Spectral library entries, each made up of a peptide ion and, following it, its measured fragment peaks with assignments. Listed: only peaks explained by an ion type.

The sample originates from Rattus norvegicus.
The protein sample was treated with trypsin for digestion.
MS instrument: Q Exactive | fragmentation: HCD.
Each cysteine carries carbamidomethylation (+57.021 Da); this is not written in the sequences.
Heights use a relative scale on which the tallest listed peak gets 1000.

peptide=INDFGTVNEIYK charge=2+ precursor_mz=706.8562
147.113[359] y(1)
211.108[150] b(2)-NH3
228.135[559] b(2)
230.077[313] internal-ND
244.094[169] internal-NE
310.176[411] y(2)
326.134[143] b(3)-NH3
343.161[798] b(3)
357.178[142] internal-NEI
377.146[125] internal-NDF
423.260[143] y(3)
552.300[118] y(4)
666.348[363] y(5)
765.417[276] y(6)
923.485[1000] y(8)
1070.549[446] y(9)
1168.558[143] y(10)-NH3
1185.578[500] y(10)
1299.620[284] y(11)
P(correct): 0.99

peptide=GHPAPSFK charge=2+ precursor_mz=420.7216
141.101[23] internal-PA-CO
147.113[70] y(1)
157.097[12] internal-PS-CO
167.081[16] internal-PS-H2O
167.093[590] a(2)
169.098[62] internal-PA
185.093[43] internal-PS
195.088[1000] b(2)
266.151[15] y(5)-H2O 2+
276.171[18] y(2)-H2O
292.140[11] b(3)
294.181[86] y(2)
314.149[80] internal-PSF-H2O
332.161[43] internal-PSF
353.183[49] internal-PAPS
363.177[20] b(4)
381.212[39] y(3)
460.255[66] y(4)-H2O
478.265[519] y(4)
500.254[29] internal-PAPSF
547.266[13] b(6)
549.302[76] y(5)
646.355[483] y(6)
P(correct): 0.99

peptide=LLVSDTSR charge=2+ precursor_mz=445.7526
158.092[66] y(1)-NH3
175.119[222] y(1)
187.108[42] internal-VS
199.181[870] a(2)
227.176[421] b(2)
245.125[47] y(2)-NH3
262.151[41] y(2)
363.198[244] y(3)
478.225[88] y(4)
565.256[610] y(5)
646.313[50] y(6)-H2O
664.325[1000] y(6)
777.407[182] y(7)
P(correct): 0.99

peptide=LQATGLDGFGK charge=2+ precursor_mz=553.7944
147.112[388] y(1)
204.135[869] y(2)
286.141[252] internal-GLD
351.204[310] y(3)
408.223[1000] y(4)
523.252[714] y(5)
636.331[526] y(6)
693.356[993] y(7)
794.406[604] y(8)
847.425[270] y(9)-H2O
865.439[467] y(9)
P(correct): 0.99